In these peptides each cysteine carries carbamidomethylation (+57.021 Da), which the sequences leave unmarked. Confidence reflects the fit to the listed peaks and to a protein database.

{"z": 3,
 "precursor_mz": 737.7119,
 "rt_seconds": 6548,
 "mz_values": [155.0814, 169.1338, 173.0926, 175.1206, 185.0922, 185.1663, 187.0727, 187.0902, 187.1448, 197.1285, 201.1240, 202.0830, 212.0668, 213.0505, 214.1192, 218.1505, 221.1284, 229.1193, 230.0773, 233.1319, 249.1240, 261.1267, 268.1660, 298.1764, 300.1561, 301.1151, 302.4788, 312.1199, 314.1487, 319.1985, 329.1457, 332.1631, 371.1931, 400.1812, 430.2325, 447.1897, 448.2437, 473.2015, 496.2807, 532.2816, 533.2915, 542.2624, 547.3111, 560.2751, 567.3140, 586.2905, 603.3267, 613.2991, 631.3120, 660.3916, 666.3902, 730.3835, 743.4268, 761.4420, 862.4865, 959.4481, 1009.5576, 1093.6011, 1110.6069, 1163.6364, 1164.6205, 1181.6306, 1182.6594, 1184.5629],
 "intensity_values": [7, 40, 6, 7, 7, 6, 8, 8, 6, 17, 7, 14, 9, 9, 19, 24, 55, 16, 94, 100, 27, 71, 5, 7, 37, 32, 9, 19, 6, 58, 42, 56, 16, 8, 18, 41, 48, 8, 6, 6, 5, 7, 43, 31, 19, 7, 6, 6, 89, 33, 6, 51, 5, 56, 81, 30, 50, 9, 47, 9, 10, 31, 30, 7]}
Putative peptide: M(ox)LADLAVNDAATFTTLVETAK (very strong)
PTMs: oxidation on M1 | Monoisotopic mass: 2210.1141 Da | Share of listed intensity explained: 88% | Bonds covered: 17 of 20 | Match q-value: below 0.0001 | Protein: Large ribosomal subunit protein bL20 (rplT, A0A4Y4B6B8) | Neutral mass: 2210.114 Da
Interpreted peaks: internal-AT-H2O at 155.0814, internal-AT at 173.0926, internal-AD at 187.0727, b(2)-CH4SO at 197.1285, y(2)-NH3 at 201.1240, internal-ND-CO at 202.0830, internal-VN at 214.1192, y(2) at 218.1505, internal-TF-CO at 221.1284, internal-DL at 229.1193, internal-ND at 230.0773, a(2) at 233.1319, internal-TF at 249.1240, b(2) at 261.1267, b(3)-CH4SO at 268.1660, internal-LAD at 300.1561, internal-NDA at 301.1151, b(3)-H2O at 314.1487, y(3) at 319.1985, internal-VND at 329.1457, b(3) at 332.1631, internal-ADLA at 371.1931, internal-AVND at 400.1812, y(4)-H2O at 430.2325, b(4) at 447.1897, y(4) at 448.2437, y(9)-H2O^2+ at 496.2807, a(5) at 532.2816, b(5)-H2O at 542.2624, y(5) at 547.3111, b(5) at 560.2751, b(6)-CH4SO at 567.3140, b(6)-H2O at 613.2991, b(6) at 631.3120, y(6) at 660.3916, b(7) at 730.3835, y(7)-H2O at 743.4268, y(7) at 761.4420, y(8) at 862.4865, b(9) at 959.4481, y(9) at 1009.5576, y(10) at 1110.6069, y(11)-H2O at 1163.6364, y(11)-NH3 at 1164.6205, y(11) at 1181.6306, b(12)-H2O at 1184.5629

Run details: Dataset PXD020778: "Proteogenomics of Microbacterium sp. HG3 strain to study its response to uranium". The biological source of the sample is Microbacterium sp. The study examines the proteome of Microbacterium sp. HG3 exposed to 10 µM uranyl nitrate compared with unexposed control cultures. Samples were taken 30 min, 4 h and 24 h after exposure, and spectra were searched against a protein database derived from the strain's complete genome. Recorded for this sample: strain: HG3. Digestion was done with trypsin. Measurements were performed with Q Exactive HF as the instrument.